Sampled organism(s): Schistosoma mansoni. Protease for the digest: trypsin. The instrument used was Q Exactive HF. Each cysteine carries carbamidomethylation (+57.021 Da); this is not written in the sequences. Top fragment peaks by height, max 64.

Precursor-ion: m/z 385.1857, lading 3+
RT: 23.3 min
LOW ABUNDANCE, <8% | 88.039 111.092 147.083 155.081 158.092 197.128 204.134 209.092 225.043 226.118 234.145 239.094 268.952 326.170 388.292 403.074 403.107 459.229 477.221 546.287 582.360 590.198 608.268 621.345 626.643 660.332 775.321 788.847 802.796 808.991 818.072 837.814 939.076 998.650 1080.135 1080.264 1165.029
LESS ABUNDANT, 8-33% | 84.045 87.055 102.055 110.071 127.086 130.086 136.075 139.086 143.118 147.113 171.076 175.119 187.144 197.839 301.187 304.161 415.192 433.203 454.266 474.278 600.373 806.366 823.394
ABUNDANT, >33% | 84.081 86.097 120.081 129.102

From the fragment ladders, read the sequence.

Precursor neutral mass is 1152.535 Da (m/z 385.1857, charge state 3+).

With water plus a proton (19.018) as the starting point, the y ladder from the C-terminus reads:
y1 175.119: +156.101 = R
y2 304.161: +129.042 = E
y3 433.203: +129.042 = E
y4 546.287: +113.084 = L/I
y5 660.332: +114.045 = N
y6 823.394: +163.062 = Y
The whole peptide (MH+) lies 330.15 above the last y ion, matching a gap of unknown composition

So far the sequence reads {330.15}YNLEER, with masses in place of the unread parts. Read L as L or I.

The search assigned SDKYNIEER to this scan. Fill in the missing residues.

SDK accounts for the 330.15 gap (calc. 330.154).
Its calculated mass is 1152.541 Da, and the precursor gives 1152.535.

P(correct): 99%
Peak labels: 175.12 (y1+), 304.16 (y2+), 433.20 (y3+), 546.29 (y4+), 660.33 (y5+), 823.39 (y6+), 608.27 (b5+), 158.09 (y1-NH3+), 415.19 (y3-H2O+), 806.37 (y6-NH3+), 84.05 (imm(E-H2O)), 84.08 (imm(K-NH3)), 86.10 (imm(L/I)), 87.06 (imm(N)), 88.04 (imm(D)), 102.06 (imm(E)), 136.08 (imm(Y))